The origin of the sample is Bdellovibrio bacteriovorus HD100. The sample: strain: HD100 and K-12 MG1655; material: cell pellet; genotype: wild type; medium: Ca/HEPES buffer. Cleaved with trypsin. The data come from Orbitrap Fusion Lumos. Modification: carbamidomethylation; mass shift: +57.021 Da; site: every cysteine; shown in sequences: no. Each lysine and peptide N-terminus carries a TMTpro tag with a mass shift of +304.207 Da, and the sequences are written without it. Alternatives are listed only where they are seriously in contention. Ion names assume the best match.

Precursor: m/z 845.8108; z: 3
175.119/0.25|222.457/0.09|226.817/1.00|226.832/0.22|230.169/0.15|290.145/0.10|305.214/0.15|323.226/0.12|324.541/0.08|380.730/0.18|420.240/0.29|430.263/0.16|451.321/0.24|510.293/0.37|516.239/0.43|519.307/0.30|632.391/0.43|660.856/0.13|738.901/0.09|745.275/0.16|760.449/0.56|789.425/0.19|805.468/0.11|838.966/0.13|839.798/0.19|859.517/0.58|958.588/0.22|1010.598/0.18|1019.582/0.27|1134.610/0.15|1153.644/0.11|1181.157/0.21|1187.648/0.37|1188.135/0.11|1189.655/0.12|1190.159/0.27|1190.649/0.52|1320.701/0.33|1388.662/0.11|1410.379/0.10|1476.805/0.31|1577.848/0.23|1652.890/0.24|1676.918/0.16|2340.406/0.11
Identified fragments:
* 175.119 = y1
* 290.145 = y2
* 305.214 = whole tag
* 420.240 = b1
* 510.293 = y6++
* 516.239 = y4
* 519.307 = b2
* 632.391 = b3
* 660.856 = y9++
* 738.901 = y11++
* 760.449 = b4
* 789.425 = y12++
* 838.966 = y13++
* 839.798 = p-H2O+++
* 859.517 = b5
* 958.588 = b6
* 1010.598 = b14++
* 1019.582 = y6
* 1134.610 = y7
* 1181.157 = b17++
* 1320.701 = y9
* 1476.805 = y11
* 1577.848 = y12
* 1676.918 = y13
Proposed sequence: DVIQVVTGVSVDAKPEDR, probability 99%
Modifications: only the fixed ones | Formula: C98[13C]14H189N25[15N]4O36 | Mass error: -3.8 ppm | Share of listed intensity explained: 58% | Bond coverage: 13 of 17 | Species: Bdellovibrio bacteriovorus | Observed mass: 2534.411 Da | Order not shown by the fragments: G8-V9, S10-V11, A13-K14, P15-E16